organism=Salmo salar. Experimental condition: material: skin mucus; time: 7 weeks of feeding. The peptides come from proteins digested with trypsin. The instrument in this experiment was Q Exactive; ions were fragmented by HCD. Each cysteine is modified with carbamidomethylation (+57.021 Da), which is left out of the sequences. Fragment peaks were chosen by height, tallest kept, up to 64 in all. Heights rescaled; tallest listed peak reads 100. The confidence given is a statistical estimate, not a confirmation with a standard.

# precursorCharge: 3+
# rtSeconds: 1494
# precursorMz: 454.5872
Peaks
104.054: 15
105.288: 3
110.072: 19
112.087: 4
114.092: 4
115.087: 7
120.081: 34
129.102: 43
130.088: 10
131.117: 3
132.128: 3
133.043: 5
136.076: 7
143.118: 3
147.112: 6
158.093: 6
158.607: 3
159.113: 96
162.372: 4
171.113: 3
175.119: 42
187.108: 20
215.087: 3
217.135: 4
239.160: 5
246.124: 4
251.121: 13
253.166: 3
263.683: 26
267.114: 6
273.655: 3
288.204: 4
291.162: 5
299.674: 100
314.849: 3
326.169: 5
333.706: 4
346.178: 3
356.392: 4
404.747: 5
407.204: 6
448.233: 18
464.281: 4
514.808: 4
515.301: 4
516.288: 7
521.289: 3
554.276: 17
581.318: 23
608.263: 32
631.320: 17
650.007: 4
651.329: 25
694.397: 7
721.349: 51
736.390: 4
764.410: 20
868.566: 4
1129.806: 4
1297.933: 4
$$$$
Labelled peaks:
y1 +R: 175.119
y3 +TM: 407.204
y4 +F: 554.276
y5 +P: 651.329
y5^2: 326.169
y6 +L: 764.410
b5^2: 299.674
b7^2 +LP: 404.747
y1-17: 158.093
b2-17: 253.166
b5-17: 581.318
b5-17^2: 291.162
b6-17: 694.397
internal PFT: 346.178
imm M: 104.054
imm R-17: 112.087
imm F: 120.081
Match: LRRGDLPFTMR (confident)
Elemental formula: C59H100N20O15S
Precursor mass error: -0.0 ppm
Cleavages seen: 5 of 10
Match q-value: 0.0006